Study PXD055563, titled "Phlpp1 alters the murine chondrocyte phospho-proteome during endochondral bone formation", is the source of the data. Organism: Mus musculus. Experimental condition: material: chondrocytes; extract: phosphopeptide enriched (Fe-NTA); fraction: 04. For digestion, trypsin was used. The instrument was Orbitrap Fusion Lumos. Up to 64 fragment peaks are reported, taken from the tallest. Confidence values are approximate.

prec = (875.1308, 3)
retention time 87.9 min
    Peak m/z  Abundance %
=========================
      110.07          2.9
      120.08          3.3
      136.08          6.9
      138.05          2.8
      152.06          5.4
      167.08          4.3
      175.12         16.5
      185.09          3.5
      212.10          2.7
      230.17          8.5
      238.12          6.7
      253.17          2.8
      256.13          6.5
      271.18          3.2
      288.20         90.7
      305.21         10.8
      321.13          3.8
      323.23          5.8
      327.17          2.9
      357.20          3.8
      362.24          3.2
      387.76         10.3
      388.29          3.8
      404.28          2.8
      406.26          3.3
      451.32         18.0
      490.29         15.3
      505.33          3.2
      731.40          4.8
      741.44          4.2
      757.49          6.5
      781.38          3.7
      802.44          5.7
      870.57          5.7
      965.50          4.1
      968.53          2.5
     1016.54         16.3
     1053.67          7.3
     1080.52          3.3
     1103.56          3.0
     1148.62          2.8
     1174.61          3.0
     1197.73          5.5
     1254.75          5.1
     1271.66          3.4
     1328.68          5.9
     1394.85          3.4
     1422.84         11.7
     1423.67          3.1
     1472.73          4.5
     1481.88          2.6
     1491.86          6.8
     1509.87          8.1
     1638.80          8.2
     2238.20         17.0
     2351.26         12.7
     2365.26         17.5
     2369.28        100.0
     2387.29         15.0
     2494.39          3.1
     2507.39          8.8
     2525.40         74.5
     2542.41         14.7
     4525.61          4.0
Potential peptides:
  (+304.21)-TVIRLPS(+79.97)GSGPASPTTGSAVDIR, probability 0.95
Mods: a TMTpro tag on the N-terminus and phosphorylation on S7 | Molecular formula: C103[13C]7H189N30[15N]2O39P | Calculated monoisotopic mass: 2622.3703 Da | Mass error: +0.1 ppm | Explained intensity: 40% | Stretches of unproven order: I3-R4, L5-S7, G8-S9, P14-D21
Peak identities:
y1 175.12
int. PAS-H2O 238.12
int. PAS 256.13
y2-NH3 271.18
y2 288.20
cleaved tag 305.21
b4²⁺ 387.76
b1 406.26
b2 505.33
b4-NH3 757.49
b5-NH3 870.57
y10 1016.54
b7-H3PO4 1053.67
y11 1103.56
y12 1174.61
b9-H3PO4 1197.73
b10-H3PO4 1254.75
y13 1271.66
y14 1328.68
b12-H3PO4 1422.84
y16 1472.73
b13-H3PO4 1509.87
y18-H3PO4 1638.80
b21-H3PO4 2238.20